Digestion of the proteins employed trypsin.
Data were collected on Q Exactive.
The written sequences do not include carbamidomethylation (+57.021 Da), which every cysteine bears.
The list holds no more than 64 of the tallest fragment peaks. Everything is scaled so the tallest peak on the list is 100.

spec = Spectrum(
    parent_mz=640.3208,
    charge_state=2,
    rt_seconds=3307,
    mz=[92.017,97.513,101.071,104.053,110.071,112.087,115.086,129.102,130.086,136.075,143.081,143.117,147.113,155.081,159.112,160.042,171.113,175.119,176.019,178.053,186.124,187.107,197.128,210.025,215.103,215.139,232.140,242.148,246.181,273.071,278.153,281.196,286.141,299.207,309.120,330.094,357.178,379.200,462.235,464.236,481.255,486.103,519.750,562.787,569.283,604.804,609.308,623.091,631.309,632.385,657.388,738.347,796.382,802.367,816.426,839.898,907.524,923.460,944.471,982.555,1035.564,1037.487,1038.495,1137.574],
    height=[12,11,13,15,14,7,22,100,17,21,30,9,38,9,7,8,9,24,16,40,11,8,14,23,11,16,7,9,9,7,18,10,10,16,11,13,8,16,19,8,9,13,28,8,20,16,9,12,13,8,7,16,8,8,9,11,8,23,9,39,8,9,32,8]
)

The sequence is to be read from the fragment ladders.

The precursor has m/z 640.3208 and charge 2+, which gives a neutral mass of 1278.627 Da.

Reading the y ions from the C-terminus, with water plus a proton (19.018) as the start:
y1 147.113: +128.095 = K
y2 278.153: +131.040 = M
y3 379.200: +101.047 = T
y5 609.308: +230.108 = possibly E + T, or M + V
y6 738.347: +129.039 = E
y8 923.460: +185.113 = possibly G + K
y9 1038.495: +115.035 = D
y10 1137.574: +99.079 = V
Whole peptide (MH+) minus the last y ion: 142.06 = tentatively A + A

In the b series, reading runs from the N-terminus and begins at a proton (1.007):
b2 143.081: +142.074 = tentatively A + A
b3 242.148: +99.067 = V
b4 357.178: +115.030 = D
b ion 802.367: +445.189 = a gap (residues unknown)

Between the cleavages of b 802.367 and y 609.308, by the precursor mass: 131.03 = M
Between the cleavages of b 802.367 and y 379.200, by the precursor mass: 99.07 = V

Result: (142.074 Da)VD(185.113 Da)EMVTMK, incomplete where a mass is shown.

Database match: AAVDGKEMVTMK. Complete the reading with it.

AA accounts for the 142.074 gap (calc. 142.074).
GK accounts for the 185.113 gap (calc. 185.116).
The peptide's calculated mass is 1278.631 Da.

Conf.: high
Labelled peaks: y1 +K 147.113, y2 +M 278.153, y3 +T 379.200, y5 +MV 609.308, y6 +E 738.347, y8 +GK 923.460, y8++ 462.235, y9 +D 1038.495, y9++ 519.750, y10 +V 1137.574, y10++ 569.283, y11++ +A 604.804, b2 +AA 143.081, b3 +V 242.148, b4 +D 357.178, b8 802.367, y1-H2O 129.102, y1-NH3 130.086, a2 115.086, prec-H2O++ 631.309, internal-AVD 286.141, imm M 104.053